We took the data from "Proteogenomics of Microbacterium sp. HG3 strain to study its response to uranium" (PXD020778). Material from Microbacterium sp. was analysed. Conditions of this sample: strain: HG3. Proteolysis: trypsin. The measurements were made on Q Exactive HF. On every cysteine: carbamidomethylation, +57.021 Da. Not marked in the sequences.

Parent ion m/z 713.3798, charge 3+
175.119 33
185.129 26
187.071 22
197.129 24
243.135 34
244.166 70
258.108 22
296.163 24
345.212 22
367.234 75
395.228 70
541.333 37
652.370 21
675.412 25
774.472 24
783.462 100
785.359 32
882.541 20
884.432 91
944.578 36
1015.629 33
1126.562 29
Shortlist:
#1 [-17.0265]-QLAVADAADGDLAAVVHHLIR (strong, 90%)
Modified residues: cyclisation to pyroglutamate on the N-terminus
Chemical formula: C94H152N28O29
Monoisotopic mass: 2137.1280 Da
Share of listed intensity explained: 42%
Bonds covered: 7 of 20
Order taken from the database: Q1-A3, A5-L12, A14-V15, H17-I20
Annotation: y1 at 175.119; y5 at 675.412; y6 at 774.472; y8 at 944.578; y9 at 1015.629; b3 at 296.163; b4 at 395.228; a2 at 197.129; a4 at 367.234; internal-ADA at 258.108